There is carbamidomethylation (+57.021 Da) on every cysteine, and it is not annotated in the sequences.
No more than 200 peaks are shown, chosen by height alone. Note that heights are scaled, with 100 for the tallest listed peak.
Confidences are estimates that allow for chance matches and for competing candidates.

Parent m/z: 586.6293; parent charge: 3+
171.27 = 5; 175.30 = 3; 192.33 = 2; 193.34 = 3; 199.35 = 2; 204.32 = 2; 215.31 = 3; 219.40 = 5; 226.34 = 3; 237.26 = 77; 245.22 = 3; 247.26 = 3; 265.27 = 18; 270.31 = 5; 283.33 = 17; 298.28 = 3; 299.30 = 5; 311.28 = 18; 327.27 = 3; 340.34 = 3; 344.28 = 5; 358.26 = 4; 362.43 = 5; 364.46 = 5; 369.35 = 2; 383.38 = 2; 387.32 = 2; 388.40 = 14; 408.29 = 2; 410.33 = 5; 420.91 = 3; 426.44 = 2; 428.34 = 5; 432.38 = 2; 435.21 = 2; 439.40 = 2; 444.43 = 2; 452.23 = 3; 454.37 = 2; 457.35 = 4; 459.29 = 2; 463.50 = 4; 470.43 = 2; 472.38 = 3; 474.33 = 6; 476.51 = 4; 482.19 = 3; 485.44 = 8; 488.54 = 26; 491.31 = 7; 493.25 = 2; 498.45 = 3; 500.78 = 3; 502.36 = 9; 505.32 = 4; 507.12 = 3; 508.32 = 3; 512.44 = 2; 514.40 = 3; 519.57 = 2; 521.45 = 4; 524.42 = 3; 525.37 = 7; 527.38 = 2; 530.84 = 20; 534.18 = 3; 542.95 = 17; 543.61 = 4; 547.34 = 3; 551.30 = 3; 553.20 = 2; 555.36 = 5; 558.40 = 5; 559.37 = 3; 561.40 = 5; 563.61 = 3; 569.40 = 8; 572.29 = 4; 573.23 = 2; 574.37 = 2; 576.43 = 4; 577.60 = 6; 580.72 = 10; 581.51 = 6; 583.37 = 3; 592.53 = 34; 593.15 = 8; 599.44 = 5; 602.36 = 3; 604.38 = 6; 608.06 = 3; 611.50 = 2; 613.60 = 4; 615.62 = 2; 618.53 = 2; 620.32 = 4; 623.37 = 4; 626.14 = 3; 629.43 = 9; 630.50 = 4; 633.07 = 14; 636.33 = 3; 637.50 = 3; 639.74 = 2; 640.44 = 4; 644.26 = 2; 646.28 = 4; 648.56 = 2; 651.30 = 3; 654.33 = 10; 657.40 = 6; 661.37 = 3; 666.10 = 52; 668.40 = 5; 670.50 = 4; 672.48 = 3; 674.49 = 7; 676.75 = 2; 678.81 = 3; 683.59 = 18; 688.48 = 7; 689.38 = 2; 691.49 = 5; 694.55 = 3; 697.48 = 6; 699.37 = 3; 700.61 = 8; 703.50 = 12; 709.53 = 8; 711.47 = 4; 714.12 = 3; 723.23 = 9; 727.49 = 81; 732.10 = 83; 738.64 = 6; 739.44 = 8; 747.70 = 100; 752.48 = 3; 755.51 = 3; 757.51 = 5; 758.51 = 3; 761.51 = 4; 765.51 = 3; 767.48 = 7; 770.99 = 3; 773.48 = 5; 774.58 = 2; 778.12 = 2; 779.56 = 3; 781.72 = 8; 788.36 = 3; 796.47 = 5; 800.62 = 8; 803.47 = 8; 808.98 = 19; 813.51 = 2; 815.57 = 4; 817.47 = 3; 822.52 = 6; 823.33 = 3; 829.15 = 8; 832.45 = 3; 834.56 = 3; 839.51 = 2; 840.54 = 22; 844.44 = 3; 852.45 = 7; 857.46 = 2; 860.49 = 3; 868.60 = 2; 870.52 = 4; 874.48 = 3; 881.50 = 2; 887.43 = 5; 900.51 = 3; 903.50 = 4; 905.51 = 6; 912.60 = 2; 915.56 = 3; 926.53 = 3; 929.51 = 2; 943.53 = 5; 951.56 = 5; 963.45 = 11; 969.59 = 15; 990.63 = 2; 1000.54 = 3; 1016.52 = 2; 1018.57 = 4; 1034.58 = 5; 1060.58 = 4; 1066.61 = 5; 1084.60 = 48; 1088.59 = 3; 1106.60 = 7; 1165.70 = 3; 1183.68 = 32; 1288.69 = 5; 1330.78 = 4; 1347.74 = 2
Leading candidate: TYYFVDELPKNPSGK
Est. probability: 0.99
Mods: none; Chemical formula: C82H120N18O25; Monoisotopic mass: 1756.8672 Da; Precursor error: -0.6 ppm; Explained intensity: 38%; Bond coverage: 10 of 14; Order taken from the database: P9-K10, P12-K15
Assigned peaks:
237.26,a2
265.27,b2
388.40,y4
428.34,b3
485.44,y9^2
502.36,y5
542.95,y10^2
580.72,precursor-H2O^3
592.53,y11^2
666.10,y12^2
727.49,y7
747.70,y13^2
829.15,y14^2
840.54,y8
969.59,y9
1084.60,y10
1183.68,y11
1330.78,y12

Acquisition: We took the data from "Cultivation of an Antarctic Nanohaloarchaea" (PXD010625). Sample conditions: run type: fraction series; organism: Candidatus Nanohaloarchaeum antarcticus with Halorubrum lacusprofundi (enrichment co-culture); material: cells (whole cell protein extract); extract: SDS-PAGE gel slice, in-gel trypsin digest; fraction: gel slice 52-95 kDa. Protein cleavage by trypsin. Source instrument: Orbitrap Fusion Lumos. Fragment masses are of low resolution, good to about 0.5 m/z.